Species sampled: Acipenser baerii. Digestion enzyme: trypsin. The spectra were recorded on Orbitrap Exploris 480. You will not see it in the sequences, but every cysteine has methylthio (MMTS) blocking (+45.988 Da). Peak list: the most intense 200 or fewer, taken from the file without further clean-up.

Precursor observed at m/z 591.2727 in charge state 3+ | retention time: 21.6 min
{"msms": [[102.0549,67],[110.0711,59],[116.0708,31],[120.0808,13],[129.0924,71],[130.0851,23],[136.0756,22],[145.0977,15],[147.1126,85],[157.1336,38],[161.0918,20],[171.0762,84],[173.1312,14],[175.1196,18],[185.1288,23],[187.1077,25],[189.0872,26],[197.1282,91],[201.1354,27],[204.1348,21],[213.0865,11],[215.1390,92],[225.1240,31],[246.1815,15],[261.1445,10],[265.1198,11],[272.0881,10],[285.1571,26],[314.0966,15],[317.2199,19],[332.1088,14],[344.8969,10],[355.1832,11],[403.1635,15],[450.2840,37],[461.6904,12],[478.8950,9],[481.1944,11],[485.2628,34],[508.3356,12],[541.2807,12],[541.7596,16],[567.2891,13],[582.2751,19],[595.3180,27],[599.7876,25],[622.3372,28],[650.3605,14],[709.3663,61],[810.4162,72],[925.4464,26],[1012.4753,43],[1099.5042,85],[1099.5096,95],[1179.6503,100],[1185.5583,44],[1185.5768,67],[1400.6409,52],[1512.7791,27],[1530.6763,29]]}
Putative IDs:
1. ELESDVSSDTSGDFRK [0.99]
Formula: C72H114N20O32; Monoisotopic mass: 1770.7908 Da; Bonds covered: 10 of 15; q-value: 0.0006; Neutral mass: 1770.796 Da; Order not shown by the fragments: E1-E3, S4-D5, G12-D13, F14-R15
Peak identities:
m/z 102.0549: a1+
m/z 120.0808: F immonium
m/z 130.0851: y1-NH3+
m/z 147.1126: y1+
m/z 215.1390: a2+
m/z 225.1240: b2-H2O+
m/z 332.1088: int. ESD
m/z 355.1832: y6++
m/z 450.2840: y3+
m/z 599.7876: y11++
m/z 622.3372: y5+
m/z 709.3663: y6+
m/z 810.4162: y7+
m/z 925.4464: y8+
m/z 1012.4753: y9+
m/z 1099.5042: y10+
m/z 1400.6409: y13+